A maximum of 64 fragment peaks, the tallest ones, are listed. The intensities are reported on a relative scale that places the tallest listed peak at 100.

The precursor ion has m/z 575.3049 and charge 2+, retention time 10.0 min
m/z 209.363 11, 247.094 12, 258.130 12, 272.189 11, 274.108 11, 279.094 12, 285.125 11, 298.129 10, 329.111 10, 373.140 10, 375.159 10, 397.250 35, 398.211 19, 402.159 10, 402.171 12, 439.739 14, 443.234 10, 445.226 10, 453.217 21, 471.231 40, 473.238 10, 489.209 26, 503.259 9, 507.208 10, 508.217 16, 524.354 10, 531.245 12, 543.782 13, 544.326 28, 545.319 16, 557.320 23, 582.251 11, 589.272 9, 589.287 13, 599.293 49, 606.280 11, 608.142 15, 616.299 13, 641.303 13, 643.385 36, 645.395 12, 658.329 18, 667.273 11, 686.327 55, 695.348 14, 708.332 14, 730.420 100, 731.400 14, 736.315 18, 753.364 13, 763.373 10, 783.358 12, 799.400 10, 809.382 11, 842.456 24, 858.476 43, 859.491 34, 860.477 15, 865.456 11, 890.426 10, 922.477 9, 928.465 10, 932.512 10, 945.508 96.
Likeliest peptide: [Carbamidomethyl]-FSQSVFHLK [very likely]
Modifications: carbamidomethylation on the N-terminus | Elemental formula: C54H80N14O14 | Calculated mass: 1148.5978 Da | Precursor mass error: -2.3 ppm | Explained intensity: 41% | Residues the ladder does not order: L8-K9
Fragment matches:
y3: 397.250
b3-H2O: 402.171
internal SVFH: 471.231
b4-H2O: 489.209
b4: 507.208
y4: 544.326
b5-NH3: 589.272
b5: 606.280
y5: 643.385
y6: 730.420
b6-NH3: 736.315
b6: 753.364
y7: 858.476
b7: 890.426
y8-NH3: 928.465
y8: 945.508

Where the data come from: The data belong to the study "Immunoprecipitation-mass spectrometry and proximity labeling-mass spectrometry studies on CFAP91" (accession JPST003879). Origin (species): Mus musculus. Anti-FLAG immunoprecipitation of testis lysates, or biotin proximity labelling (250 µM biotin, 16 h) of cauda epididymal sperm followed by streptavidin pull-down; nanoLC C18 reversed-phase coupled to a timsTOF Pro, Mascot/SwissProt search, Scaffold quantification. Sample details: method: nanoLC-MS/MS, timsTOF Pro. Digestion enzyme: trypsin.